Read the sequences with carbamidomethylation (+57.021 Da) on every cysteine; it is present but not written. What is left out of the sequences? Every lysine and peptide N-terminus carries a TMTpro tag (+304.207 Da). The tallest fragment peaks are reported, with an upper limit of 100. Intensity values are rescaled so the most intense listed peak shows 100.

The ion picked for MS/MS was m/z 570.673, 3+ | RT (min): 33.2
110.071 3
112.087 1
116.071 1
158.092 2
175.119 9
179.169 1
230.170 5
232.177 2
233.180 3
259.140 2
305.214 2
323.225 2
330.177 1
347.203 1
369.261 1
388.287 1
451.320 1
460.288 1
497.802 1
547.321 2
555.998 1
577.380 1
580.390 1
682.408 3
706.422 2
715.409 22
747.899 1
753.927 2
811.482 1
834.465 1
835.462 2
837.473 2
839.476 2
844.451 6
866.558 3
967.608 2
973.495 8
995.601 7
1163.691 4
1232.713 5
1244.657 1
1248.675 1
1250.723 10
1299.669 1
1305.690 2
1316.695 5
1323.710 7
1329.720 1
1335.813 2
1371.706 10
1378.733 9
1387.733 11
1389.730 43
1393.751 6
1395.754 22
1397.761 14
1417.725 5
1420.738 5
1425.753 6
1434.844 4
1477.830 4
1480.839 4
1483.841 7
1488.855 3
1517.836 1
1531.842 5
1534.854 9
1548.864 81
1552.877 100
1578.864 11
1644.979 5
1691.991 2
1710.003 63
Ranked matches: {"KEEPASLATR": 0.99}
Modified residues: only the fixed ones; Molecular formula: C62[13C]14H130N16[15N]4O23; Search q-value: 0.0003; From protein: RAS protein activator like 1 (Rasal1, D3ZHY9); Residues: 576-585; Precursor neutral mass: 1708.997 Da; Residues whose order the peaks leave open: P4-A5
Fragment ions:
112.09  Imm-R-NH3
158.09  y1-NH3
175.12  y1
259.14  y2-NH3
305.21  tag ion
330.18  y3-NH3
347.20  y3
369.26  b1(2+)
460.29  y4
547.32  y5
682.41  b7(2+)
715.41  y7
844.45  y8
866.56  b2
967.61  a3
973.50  y9
995.60  b3
1163.69  b5
1232.71  b6-H2O
1250.72  b6
1434.84  b8
1710.00  parent

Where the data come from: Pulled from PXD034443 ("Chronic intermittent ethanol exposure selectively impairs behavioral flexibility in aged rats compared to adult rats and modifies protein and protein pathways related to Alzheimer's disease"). Material from Rattus norvegicus was analysed. The sample: material: hippocampus; time: aged (70 weeks old at start); tmt mix: ethanol gavage and water gavage rats; fraction: 2. Protein digestion was performed with trypsin. Instrument | Q Exactive HF.